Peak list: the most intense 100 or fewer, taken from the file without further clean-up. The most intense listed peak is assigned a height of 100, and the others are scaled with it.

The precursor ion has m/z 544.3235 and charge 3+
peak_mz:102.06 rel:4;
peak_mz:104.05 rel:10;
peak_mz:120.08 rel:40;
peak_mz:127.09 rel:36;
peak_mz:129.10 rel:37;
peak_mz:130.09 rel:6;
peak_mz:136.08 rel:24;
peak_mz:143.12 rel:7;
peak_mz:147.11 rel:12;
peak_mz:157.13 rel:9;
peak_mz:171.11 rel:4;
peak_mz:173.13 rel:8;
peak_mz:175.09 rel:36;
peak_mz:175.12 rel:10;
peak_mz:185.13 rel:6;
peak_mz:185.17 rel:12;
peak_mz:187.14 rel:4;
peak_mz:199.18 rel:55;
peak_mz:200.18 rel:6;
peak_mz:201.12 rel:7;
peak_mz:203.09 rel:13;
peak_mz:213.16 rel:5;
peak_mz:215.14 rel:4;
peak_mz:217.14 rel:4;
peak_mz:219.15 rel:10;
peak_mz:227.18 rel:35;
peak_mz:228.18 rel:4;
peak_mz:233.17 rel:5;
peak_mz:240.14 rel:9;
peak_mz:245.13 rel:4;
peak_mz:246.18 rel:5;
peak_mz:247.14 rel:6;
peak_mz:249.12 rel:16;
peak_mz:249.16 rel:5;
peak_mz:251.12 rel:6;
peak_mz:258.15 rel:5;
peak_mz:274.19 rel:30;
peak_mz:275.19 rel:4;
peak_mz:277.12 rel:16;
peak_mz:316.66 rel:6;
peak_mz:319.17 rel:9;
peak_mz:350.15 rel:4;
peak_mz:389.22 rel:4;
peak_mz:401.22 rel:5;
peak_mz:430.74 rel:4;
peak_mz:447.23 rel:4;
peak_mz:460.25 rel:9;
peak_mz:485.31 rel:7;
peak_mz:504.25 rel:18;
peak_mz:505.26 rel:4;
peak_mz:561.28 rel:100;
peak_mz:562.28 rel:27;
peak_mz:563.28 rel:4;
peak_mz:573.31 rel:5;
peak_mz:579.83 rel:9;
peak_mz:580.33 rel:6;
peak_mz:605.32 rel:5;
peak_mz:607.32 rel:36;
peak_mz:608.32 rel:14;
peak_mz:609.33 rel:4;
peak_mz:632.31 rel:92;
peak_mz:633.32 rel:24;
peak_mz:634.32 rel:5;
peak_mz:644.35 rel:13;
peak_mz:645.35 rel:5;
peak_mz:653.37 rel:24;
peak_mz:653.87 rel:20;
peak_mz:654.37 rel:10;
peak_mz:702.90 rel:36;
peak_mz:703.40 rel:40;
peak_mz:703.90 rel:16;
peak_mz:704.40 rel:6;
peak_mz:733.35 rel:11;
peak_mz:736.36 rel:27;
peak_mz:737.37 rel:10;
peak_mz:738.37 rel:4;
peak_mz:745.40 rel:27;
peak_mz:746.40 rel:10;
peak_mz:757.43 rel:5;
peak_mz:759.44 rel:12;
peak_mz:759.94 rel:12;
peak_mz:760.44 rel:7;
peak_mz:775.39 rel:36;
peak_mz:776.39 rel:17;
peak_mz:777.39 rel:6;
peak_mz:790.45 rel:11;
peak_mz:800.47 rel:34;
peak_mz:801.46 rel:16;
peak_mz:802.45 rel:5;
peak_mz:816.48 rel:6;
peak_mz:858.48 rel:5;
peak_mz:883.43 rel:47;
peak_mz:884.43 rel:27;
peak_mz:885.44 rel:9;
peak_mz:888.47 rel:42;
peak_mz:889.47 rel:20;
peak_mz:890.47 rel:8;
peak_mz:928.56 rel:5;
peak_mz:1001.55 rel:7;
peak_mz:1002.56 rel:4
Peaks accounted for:
  147.11 y1
  246.18 y2
  485.31 y5
  800.47 y8
  579.83 y11^2
  653.37 y12^2
  702.90 y13^2
  759.44 y14^2
  227.18 b2
  703.40 b6
  129.10 y1-H2O
  130.09 y1-NH3
  199.18 a2
  240.14 internal APA
  102.06 immonium E
  120.08 immonium F
  200.18 a2 isotope
  228.18 b2 isotope
  580.33 y11^2 isotope
  653.87 y12^2 isotope
  654.37 y12^2 2nd isotope
  704.40 b6 isotope
  759.94 y14^2 isotope
  760.44 y14^2 2nd isotope
  801.46 y8 isotope
Hits:
1. ILVFTEKPFAPAAVK (prob. 99%)
Theoretical neutral mass: 1629.9494 Da
Error: -0.5 ppm
Bonds covered: 9 of 14
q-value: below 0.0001
Order not shown by the fragments: T5-E6, P8-A10, P11-A13
Probable second peptide in the scan: AKEMIAMLLAGGQGSR, 3+, precursor 544.96. Ions: y1 175.12, y3 319.17, y4 447.23, y5 504.25, y6 561.28, b5 573.31, y7 632.31, b6 644.35, y8 745.40, b7 775.39, y9 858.48, b8 888.47, b9 1001.55

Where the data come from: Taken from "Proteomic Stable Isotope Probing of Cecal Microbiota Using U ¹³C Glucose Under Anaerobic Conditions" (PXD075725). The sample: organism: mouse cecal microbiota; treatment: 100% U-13C glucose labelling; medium: deoxygenated M9 medium with 0.3 g/L sodium thioglycolate; setting: anaerobic incubation. Proteins were cut into peptides with trypsin. Fragment spectra were generated by HCD and measured on Orbitrap Fusion Lumos.